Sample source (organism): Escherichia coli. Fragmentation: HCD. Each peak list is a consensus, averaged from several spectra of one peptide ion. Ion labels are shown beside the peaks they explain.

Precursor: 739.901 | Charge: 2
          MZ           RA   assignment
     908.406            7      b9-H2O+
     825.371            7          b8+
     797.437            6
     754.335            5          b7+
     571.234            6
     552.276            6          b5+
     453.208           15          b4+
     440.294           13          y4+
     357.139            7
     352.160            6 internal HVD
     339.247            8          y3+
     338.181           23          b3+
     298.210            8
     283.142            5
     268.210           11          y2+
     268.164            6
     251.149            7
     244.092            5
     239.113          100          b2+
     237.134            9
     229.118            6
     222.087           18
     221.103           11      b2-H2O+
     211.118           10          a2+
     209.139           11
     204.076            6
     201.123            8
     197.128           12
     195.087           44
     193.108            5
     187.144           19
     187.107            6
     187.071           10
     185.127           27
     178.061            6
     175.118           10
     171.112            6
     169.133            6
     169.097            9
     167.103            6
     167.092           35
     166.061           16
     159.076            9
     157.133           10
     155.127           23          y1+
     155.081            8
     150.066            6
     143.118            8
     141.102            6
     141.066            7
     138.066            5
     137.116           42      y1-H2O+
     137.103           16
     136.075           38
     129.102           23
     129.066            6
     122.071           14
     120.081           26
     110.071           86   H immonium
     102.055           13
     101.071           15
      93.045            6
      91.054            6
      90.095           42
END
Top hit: THVDVSDATLTALK[Label:13C(6)15N(2)]
Reliability: 0.99
Chemical formula: C57[13C]6H107N15[15N]2O23
Calculated monoisotopic mass: 1477.7868 Da
Intensity explained: 39%
Bonds covered: 10 of 13